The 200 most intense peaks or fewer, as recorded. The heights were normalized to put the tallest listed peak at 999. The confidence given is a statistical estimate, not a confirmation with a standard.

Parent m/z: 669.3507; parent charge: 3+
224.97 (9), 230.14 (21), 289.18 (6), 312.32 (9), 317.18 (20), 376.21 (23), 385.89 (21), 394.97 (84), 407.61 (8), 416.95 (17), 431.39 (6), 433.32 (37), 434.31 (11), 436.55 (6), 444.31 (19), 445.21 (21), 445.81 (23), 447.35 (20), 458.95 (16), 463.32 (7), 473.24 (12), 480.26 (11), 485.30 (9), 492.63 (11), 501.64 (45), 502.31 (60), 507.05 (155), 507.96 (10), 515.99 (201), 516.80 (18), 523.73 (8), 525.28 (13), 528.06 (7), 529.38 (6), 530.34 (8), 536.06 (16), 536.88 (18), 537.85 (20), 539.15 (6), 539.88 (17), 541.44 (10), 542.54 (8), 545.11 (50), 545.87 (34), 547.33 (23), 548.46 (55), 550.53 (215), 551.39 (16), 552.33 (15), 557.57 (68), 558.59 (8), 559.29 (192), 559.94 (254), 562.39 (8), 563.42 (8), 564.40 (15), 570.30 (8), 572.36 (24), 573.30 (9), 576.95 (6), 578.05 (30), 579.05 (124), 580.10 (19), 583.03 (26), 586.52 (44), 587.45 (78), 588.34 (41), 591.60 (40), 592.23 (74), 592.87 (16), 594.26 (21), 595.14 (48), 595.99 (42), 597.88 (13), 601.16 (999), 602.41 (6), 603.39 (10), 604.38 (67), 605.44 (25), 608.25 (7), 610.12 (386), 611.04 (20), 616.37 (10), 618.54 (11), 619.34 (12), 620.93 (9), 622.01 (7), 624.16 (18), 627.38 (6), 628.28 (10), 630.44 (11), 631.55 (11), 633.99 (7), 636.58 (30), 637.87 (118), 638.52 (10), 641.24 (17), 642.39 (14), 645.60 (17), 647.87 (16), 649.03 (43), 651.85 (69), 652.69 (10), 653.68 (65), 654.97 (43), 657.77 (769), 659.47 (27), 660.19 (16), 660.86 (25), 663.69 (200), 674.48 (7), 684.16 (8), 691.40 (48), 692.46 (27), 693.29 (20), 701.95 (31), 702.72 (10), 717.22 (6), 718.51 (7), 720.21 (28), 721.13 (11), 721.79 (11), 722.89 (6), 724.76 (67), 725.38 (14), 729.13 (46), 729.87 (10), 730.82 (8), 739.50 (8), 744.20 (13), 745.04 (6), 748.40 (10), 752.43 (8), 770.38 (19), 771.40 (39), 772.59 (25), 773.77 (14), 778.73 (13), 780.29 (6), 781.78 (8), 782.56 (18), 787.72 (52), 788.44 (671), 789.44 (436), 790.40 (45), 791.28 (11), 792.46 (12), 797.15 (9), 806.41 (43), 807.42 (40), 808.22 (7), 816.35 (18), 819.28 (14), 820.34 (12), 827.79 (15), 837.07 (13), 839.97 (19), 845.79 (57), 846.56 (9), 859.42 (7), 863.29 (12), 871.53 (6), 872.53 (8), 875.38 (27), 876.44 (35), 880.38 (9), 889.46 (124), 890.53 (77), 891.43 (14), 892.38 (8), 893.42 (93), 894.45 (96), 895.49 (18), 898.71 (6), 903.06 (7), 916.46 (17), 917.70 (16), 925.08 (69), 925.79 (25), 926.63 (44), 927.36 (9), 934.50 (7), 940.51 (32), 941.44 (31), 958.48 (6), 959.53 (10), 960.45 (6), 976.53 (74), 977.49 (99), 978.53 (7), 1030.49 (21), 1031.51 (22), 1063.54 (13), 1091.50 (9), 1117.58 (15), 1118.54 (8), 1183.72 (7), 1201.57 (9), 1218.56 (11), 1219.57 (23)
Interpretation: [TMT6plex]-SPASSFSHSTPSGNGK[TMT6plex]
Certainty: firm
Modified residues: a TMT 6/10/11-plex tag on the N-terminus and a TMT 6/10/11-plex tag on K16
Monoisotopic mass: 2005.0271 Da
Mass error: +1.6 ppm
Bond coverage: 13 of 15
Peak annotations: 317.18 [b1], 376.21 [y1], 394.97 [y6++ or y10-H2O+++], 433.32 [y2], 434.31 [y2 13C], 507.05 [b8-H2O++], 515.99 [b8++], 547.33 [y3], 550.53 [b9-H2O++], 559.29 [b9++], 572.36 [b4], 573.30 [b4 13C], 601.16 [y10++], 604.38 [y4], 605.44 [y4 13C], 610.12 [b10++], 659.47 [b5], 663.69 [precursor-H2O+++], 691.40 [y5], 692.46 [y5 13C], 701.95 [b12++], 788.44 [y6], 789.44 [y6 13C], 806.41 [b6], 889.46 [y7], 890.53 [y7 13C], 893.42 [b7], 976.53 [y8], 1030.49 [b8]

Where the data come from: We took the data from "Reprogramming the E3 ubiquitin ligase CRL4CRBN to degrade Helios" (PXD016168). Source organism: Homo sapiens. The sample: run type: fraction series; strain: Jurkat; material: cells; health: T-cell acute lymphoblastic leukemia cell line; time: 4 hours; tmt channels: vehicle (DMSO) x3, ALV1 1 µM, ALV2 1 µM; fraction: 7. Protease: trypsin. Which instrument and fragmentation? Orbitrap Fusion Lumos and CID. The fragment scans are low resolution (about ±0.5 m/z).